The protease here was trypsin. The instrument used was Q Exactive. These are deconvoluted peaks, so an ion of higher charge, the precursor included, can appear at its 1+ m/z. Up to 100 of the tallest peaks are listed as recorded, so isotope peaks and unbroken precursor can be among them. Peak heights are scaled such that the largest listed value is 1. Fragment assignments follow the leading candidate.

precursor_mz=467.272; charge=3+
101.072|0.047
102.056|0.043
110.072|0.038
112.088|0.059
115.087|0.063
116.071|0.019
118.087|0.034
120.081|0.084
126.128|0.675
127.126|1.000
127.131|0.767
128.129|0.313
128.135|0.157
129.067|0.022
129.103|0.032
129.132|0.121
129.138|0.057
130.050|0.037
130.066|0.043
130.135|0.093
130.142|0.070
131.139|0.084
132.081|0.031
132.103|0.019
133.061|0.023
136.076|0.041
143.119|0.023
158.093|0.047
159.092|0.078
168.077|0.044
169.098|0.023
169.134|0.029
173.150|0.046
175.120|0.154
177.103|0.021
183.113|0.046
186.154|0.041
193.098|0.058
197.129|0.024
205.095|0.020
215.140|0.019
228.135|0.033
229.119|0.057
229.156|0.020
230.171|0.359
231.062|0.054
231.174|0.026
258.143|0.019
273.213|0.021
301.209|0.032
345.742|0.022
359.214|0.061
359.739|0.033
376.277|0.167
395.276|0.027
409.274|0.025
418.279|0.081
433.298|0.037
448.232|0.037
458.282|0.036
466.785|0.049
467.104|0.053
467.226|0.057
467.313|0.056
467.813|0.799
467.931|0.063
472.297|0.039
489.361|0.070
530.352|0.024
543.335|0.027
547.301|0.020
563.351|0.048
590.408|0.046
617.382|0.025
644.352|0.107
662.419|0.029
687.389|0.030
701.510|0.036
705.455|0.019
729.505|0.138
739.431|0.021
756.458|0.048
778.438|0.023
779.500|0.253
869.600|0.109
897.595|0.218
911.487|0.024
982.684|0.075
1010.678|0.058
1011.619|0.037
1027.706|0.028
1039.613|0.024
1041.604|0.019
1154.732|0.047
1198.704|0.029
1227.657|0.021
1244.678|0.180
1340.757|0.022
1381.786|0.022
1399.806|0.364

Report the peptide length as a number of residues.
Length: 10 residues.

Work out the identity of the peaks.
immonium E (102.056) | immonium R-NH3 (112.088) | reporter (126.128) | reporter (127.126) | reporter (127.131) | reporter (128.129) | reporter (128.135) | reporter (129.132) | reporter (129.138) | reporter (130.135) | reporter (130.142) | reporter (131.139) | y1-NH3 (158.093) | immonium W (159.092) | y1 (175.120) | cleaved tag (230.171) | cleaved tag isotope (231.174) | b1 (359.214) | y3 (448.232) | b2 (472.297) | b3 (543.335) | y4 (547.301) | y5 (644.352) | b5-NH3 (739.431) | b5 (756.458) | y8-NH3 (911.487) | a8 (1011.619) | b8 (1039.613) | y9 (1041.604) | prec (1399.806)

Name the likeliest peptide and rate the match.
[TMT6plex]-EIAGRPVSWR, almost certain